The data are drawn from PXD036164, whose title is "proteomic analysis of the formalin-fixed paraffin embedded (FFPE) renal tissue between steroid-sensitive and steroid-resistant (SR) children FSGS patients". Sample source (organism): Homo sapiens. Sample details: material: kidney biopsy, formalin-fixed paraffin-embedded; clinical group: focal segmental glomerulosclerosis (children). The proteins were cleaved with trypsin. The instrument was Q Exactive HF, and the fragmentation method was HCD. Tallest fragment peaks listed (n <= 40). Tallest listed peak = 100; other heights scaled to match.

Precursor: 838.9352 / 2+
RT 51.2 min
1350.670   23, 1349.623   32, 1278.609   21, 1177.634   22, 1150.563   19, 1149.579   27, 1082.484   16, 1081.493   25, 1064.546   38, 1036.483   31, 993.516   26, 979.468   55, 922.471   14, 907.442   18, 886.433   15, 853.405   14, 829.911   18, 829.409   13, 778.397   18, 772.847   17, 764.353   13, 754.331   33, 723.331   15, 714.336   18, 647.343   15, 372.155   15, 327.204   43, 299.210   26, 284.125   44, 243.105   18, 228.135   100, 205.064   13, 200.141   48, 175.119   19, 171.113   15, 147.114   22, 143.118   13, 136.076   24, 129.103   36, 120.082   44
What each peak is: 120.08: Imm-F | 147.11: y1 | 243.11: b2 | 372.16: b3 | 829.91: p-H2O(2+) | 922.47: y8 | 979.47: b9-H2O | 993.52: y9 | 1064.55: y10 | 1177.63: y11
Match: NQEQLAAELAE(me)FTAK
Estimated confidence: about even, 40%
Other candidates: NQEQLAAE(me)LAEFTAK [about even, 40%]; other [less likely, 20%]